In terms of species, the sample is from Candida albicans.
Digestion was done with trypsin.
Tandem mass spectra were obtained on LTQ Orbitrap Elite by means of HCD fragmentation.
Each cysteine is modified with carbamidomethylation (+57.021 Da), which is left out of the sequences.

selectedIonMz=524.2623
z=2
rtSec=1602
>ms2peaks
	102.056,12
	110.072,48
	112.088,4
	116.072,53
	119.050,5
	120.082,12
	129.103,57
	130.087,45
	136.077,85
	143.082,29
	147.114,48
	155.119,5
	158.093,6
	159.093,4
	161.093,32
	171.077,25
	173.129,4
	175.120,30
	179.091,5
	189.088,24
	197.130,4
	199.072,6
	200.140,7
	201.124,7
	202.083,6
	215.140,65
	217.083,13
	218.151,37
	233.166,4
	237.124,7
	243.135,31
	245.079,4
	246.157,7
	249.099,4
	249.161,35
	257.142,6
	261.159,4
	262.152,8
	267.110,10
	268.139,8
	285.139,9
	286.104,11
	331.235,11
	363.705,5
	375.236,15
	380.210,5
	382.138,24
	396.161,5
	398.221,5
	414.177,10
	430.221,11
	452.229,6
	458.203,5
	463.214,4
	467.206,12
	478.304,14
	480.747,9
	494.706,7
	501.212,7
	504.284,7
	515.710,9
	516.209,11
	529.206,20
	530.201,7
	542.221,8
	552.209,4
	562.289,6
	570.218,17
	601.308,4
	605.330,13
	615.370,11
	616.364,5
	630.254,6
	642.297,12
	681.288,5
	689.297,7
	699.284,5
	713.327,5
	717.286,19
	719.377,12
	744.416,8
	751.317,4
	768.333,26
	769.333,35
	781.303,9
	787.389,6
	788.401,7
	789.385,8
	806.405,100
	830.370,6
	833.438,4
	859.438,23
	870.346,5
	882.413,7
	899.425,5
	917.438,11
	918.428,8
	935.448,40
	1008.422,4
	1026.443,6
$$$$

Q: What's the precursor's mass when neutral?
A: 1046.510 Da, obtained as 2 × (m/z − 1.00728).

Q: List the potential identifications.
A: STDEHFIAK
Estimated probability: 99%
Also possible: none in contention

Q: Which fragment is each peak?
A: y1-H2O at 129.103, Imm-H at 110.072, y1 at 147.114, y1-NH3 at 130.087, y2 at 218.151, a2 at 161.093, b2-H2O at 171.077, b2 at 189.088, DEH internal at 382.138, y7 at 859.438, DEHF internal at 529.206, b6 at 717.286, b5 at 570.218, y4 at 478.304, Imm-F at 120.082, Imm-E at 102.056, b3-H2O at 286.104, y5 at 615.370, y7^2+ at 430.221, y3 at 331.235, EHF internal at 414.177, y8^2+ at 480.747, a5 at 542.221, y6 at 744.416, a6 at 689.297, y2-NH3 at 201.124, y2-H2O at 200.140, b7 at 830.370, b6-H2O at 699.284, y6-H2O^2+ at 363.705, HFI internal at 398.221, b5-H2O at 552.209
Likely interfering peptide: IESNTELSR (2+), giving y1 at 175.120, b2 at 243.135, y2 at 262.152, y3 at 375.236, y4 at 504.284, y5 at 605.330, y6 at 719.377, b7 at 787.389, y7 at 806.405, y8 at 935.448